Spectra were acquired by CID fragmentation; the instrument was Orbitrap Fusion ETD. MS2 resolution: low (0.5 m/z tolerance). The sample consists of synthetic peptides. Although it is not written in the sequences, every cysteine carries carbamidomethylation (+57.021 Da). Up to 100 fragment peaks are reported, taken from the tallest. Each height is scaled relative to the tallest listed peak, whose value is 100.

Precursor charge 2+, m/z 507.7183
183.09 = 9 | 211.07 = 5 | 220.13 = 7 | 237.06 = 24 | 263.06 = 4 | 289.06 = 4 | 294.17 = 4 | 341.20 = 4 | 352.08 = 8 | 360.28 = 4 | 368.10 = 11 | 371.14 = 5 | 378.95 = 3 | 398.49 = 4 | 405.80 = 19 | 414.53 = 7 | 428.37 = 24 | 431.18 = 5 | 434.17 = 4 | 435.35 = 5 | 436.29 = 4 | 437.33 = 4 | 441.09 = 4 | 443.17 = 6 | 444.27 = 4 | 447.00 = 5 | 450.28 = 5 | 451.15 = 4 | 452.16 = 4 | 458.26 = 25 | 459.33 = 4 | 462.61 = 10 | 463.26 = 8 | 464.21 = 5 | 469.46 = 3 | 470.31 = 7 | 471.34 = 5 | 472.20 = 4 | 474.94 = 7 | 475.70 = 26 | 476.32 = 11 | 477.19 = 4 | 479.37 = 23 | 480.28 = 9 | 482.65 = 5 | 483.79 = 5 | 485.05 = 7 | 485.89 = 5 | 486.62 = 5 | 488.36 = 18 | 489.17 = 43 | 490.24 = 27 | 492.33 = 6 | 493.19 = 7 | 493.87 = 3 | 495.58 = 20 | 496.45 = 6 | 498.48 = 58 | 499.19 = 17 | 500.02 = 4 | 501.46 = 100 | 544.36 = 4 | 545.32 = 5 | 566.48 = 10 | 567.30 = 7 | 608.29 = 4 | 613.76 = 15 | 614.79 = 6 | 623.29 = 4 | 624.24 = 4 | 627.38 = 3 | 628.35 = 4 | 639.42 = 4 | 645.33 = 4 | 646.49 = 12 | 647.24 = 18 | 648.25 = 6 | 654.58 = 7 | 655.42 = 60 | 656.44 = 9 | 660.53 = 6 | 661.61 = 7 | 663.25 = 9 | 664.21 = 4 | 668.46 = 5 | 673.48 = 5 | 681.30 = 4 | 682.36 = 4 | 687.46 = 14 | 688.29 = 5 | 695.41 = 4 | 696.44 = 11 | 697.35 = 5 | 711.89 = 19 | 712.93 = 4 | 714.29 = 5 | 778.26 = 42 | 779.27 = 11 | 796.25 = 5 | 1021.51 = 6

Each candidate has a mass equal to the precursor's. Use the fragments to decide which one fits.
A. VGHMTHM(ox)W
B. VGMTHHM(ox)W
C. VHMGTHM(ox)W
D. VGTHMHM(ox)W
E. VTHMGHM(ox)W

Best fit: C
Matches among the b and y ions: 6 for A, 5 for B, 9 for C, 6 for D and 6 for E.

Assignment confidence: near certain, 99%
Peaks accounted for: {"237.06": "b2", "352.08": "y2", "368.10": "b3", "405.80": "b7^2+", "458.26": "y7^2+", "489.17": "y3", "498.48": "p-18^2+", "645.33": "b6-18", "647.24": "y5", "648.25": "y5 isotope", "663.25": "b6", "664.21": "b6 isotope", "778.26": "y6", "779.27": "y6 isotope"}